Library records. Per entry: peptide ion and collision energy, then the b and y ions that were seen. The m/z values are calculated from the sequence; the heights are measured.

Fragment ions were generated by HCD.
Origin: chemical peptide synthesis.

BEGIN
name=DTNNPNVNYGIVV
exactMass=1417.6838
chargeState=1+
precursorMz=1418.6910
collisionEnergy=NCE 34
peak_mz=217.082 intensity=71 ann=b(2)
peak_mz=217.155 intensity=58 ann=y(2)
peak_mz=331.125 intensity=121 ann=b(3)
peak_mz=445.168 intensity=794 ann=b(4)
peak_mz=542.221 intensity=287 ann=b(5)
peak_mz=656.263 intensity=301 ann=b(6)
peak_mz=755.332 intensity=999 ann=b(7)
peak_mz=869.375 intensity=170 ann=b(8)
peak_mz=974.531 intensity=160 ann=y(9)
peak_mz=1032.438 intensity=165 ann=b(9)
peak_mz=1089.460 intensity=112 ann=b(10)
peak_mz=1202.544 intensity=57 ann=b(11)
END

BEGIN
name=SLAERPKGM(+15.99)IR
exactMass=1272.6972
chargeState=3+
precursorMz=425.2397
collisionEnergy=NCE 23
peak_mz=175.119 intensity=2 ann=y(1)
peak_mz=201.123 intensity=96 ann=b(2)
peak_mz=272.160 intensity=8 ann=b(3)
peak_mz=359.207 intensity=7 ann=y(6)^2
peak_mz=401.203 intensity=2 ann=b(4)
peak_mz=420.240 intensity=9 ann=b(8)^2
peak_mz=437.258 intensity=20 ann=y(7)^2
peak_mz=492.260 intensity=4 ann=y(4)
peak_mz=501.779 intensity=69 ann=y(8)^2
peak_mz=537.298 intensity=999 ann=y(9)^2
peak_mz=557.304 intensity=3 ann=b(5)
peak_mz=593.840 intensity=35 ann=y(10)^2
peak_mz=717.408 intensity=4 ann=y(6)
END

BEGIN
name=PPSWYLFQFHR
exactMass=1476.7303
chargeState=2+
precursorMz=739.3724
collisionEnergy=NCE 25
peak_mz=175.119 intensity=156 ann=y(1)
peak_mz=282.145 intensity=55 ann=b(3)
peak_mz=459.246 intensity=50 ann=y(3)
peak_mz=587.305 intensity=66 ann=y(4)
peak_mz=642.320 intensity=73 ann=y(9)^2
peak_mz=690.846 intensity=999 ann=y(10)^2
peak_mz=734.373 intensity=217 ann=y(5)
peak_mz=744.372 intensity=66 ann=b(6)
peak_mz=847.457 intensity=191 ann=y(6)
peak_mz=1010.521 intensity=241 ann=y(7)
peak_mz=1196.600 intensity=65 ann=y(8)
peak_mz=1283.632 intensity=184 ann=y(9)
peak_mz=1303.626 intensity=63 ann=b(10)
peak_mz=1380.685 intensity=182 ann=y(10)
END

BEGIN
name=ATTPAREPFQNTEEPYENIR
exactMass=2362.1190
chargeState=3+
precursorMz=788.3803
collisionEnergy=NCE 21
peak_mz=173.092 intensity=90 ann=b(2)
peak_mz=175.119 intensity=46 ann=y(1)
peak_mz=274.140 intensity=24 ann=b(3)
peak_mz=288.203 intensity=19 ann=y(2)
peak_mz=396.206 intensity=372 ann=y(6)^2
peak_mz=402.246 intensity=44 ann=y(3)
peak_mz=460.727 intensity=54 ann=y(7)^2
peak_mz=525.249 intensity=24 ann=y(8)^2
peak_mz=531.289 intensity=35 ann=y(4)
peak_mz=550.280 intensity=97 ann=b(10)^2
peak_mz=575.772 intensity=57 ann=y(9)^2
peak_mz=598.331 intensity=40 ann=b(6)
peak_mz=607.302 intensity=102 ann=b(11)^2
peak_mz=632.794 intensity=61 ann=y(10)^2
peak_mz=657.826 intensity=271 ann=b(12)^2
peak_mz=694.352 intensity=45 ann=y(5)
peak_mz=696.823 intensity=60 ann=y(11)^2
peak_mz=722.347 intensity=217 ann=b(13)^2
peak_mz=727.373 intensity=87 ann=b(7)
peak_mz=770.357 intensity=77 ann=y(12)^2
peak_mz=786.868 intensity=406 ann=b(14)^2
peak_mz=791.405 intensity=999 ann=y(6)
peak_mz=818.884 intensity=67 ann=y(13)^2
peak_mz=835.394 intensity=17 ann=b(15)^2
peak_mz=883.405 intensity=13 ann=y(14)^2
peak_mz=920.447 intensity=419 ann=y(7)
peak_mz=961.456 intensity=28 ann=y(15)^2
peak_mz=971.495 intensity=75 ann=b(9)
peak_mz=996.974 intensity=32 ann=y(16)^2
peak_mz=1038.469 intensity=17 ann=b(18)^2
peak_mz=1045.500 intensity=696 ann=y(17)^2
peak_mz=1049.490 intensity=275 ann=y(8)
peak_mz=1095.011 intensity=17 ann=b(19)^2
peak_mz=1096.024 intensity=193 ann=y(18)^2
peak_mz=1099.553 intensity=112 ann=b(10)
peak_mz=1150.537 intensity=86 ann=y(9)
peak_mz=1213.596 intensity=39 ann=b(11)
peak_mz=1264.580 intensity=94 ann=y(10)
peak_mz=1314.644 intensity=19 ann=b(12)
peak_mz=1443.686 intensity=42 ann=b(13)
peak_mz=1572.729 intensity=72 ann=b(14)
END